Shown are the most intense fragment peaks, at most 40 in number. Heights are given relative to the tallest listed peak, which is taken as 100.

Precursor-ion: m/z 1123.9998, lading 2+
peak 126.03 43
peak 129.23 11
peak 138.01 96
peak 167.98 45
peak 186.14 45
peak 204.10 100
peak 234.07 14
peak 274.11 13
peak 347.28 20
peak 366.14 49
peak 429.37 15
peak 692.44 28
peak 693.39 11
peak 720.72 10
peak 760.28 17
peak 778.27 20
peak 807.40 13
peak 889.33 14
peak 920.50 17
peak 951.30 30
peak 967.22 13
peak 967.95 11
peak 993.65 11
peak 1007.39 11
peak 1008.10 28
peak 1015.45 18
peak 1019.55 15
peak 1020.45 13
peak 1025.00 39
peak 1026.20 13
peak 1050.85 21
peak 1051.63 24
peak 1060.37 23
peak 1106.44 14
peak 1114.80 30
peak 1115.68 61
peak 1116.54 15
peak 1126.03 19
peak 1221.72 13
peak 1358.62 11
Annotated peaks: 234.07 = y2; 347.28 = y3; 692.44 = y6; 807.40 = y7; 920.50 = y8; 1019.55 = y9; 1221.72 = y11; 1358.62 = y12; 429.37 = b4; 760.28 = b7; 889.33 = b8; 129.23 = y1-H2O; 1015.45 = y18-H2O 2+; 693.39 = y6 13C
Call: KANDESN[Deamidated]EHSDVIDSQ[Deamidated]ELSK
Match confidence: high, 85%
Close rivals: KAN[Deamidated]DESNEHSDVIDSQ[Deamidated]ELSK (very low, 10%)
Localization is not certain.
Modifications: deamidation on N7 and deamidation on Q16
Elemental formula: C90H143N25O42
Theoretical neutral mass: 2245.9822 Da
Share of listed intensity explained: 21%
Observed mass: 2245.985 Da
Stretches of unproven order: K1-D4, E5-N7, S10-D11, S15-E17, S19-K20

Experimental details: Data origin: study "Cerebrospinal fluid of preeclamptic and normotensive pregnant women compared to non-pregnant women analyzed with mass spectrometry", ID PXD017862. Sample species: Homo sapiens. Experimental condition: material: cerebrospinal fluid. The protease used was trypsin. The fragmentation method was HCD, and the measurements were made on Orbitrap Fusion Lumos. Fragment tolerance: 0.5 m/z.